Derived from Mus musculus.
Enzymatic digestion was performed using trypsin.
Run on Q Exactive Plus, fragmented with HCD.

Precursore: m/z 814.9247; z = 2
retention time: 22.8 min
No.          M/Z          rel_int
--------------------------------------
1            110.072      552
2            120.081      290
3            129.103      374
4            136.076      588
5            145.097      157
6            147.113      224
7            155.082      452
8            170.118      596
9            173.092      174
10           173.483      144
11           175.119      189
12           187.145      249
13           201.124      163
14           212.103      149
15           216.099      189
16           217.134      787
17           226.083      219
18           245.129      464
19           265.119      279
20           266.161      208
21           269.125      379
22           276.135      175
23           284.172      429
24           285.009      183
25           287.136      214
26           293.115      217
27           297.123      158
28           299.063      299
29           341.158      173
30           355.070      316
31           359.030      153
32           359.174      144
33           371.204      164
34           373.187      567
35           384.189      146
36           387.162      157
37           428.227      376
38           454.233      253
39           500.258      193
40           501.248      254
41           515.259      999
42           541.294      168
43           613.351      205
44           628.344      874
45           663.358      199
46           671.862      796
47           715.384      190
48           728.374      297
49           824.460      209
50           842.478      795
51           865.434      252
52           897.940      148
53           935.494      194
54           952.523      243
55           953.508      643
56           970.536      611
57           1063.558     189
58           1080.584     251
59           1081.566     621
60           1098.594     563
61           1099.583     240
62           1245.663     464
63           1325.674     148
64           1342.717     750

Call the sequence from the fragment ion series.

In neutral form, the 2+ precursor at m/z 814.9247 has a mass of 1627.835 Da.

y series | from C-terminus | start H2O + H+ (19.018):
y1 147.113: +128.095 = K
y2 284.172: +137.059 = H
y3 371.204: +87.032 = S
y4 428.227: +57.023 = G
y5 515.259: +87.032 = S
y6 628.344: +113.085 = L/I
y ion 842.478: +214.134 = a gap that may be L/I + T (this step gives no order)
y ion 970.536: +128.058 = Q
y ion 1098.594: +128.058 = Q
y ion 1245.663: +147.069 = F
y ion 1342.717: +97.054 = P
Between the last y ion and the whole peptide (MH+): 286.13 = unidentified residues

b series read N-terminus first; origin at a proton (1.007):
b2 173.092: +172.085 = a gap that may be A + T (this step gives no order)
b3 287.136: +114.044 = N
b4 384.189: +97.053 = P

Partial sequence: [gap 172.085]NPFQQ[gap 214.134]LSGSHK. Read L as L or I.

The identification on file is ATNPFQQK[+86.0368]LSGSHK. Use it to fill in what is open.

172.085: AT, 172.085 by calculation
214.134: K[+86.0368], 214.132 by calculation
Whole peptide: calculated 1627.832 Da, measured 1627.835.

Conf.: highly likely
Ions assigned: 147.113 y1; 284.172 y2; 371.204 y3; 428.227 y4; 515.259 y5; 628.344 y6; 842.478 y7; 970.536 y8; 1098.594 y9; 1245.663 y10; 1342.717 y11; 671.862 y11++; 173.092 b2; 287.136 b3; 384.189 b4; 129.103 y1-H2O; 266.161 y2-H2O; 824.460 y7-H2O; 952.523 y8-H2O; 953.508 y8-NH3; 1080.584 y9-H2O; 1081.566 y9-NH3; 155.082 b2-H2O; 269.125 b3-H2O; 145.097 a2; 201.124 int. LS; 212.103 int. NP; 216.099 int. TN; 217.134 int. PF-CO; 245.129 int. PF; 276.135 int. FQ; 359.174 int. NPF; 373.187 int. PFQ; 501.248 int. PFQQ; 715.384 int. PFQQK[+86.0368]; 110.072 imm(H); 120.081 imm(F)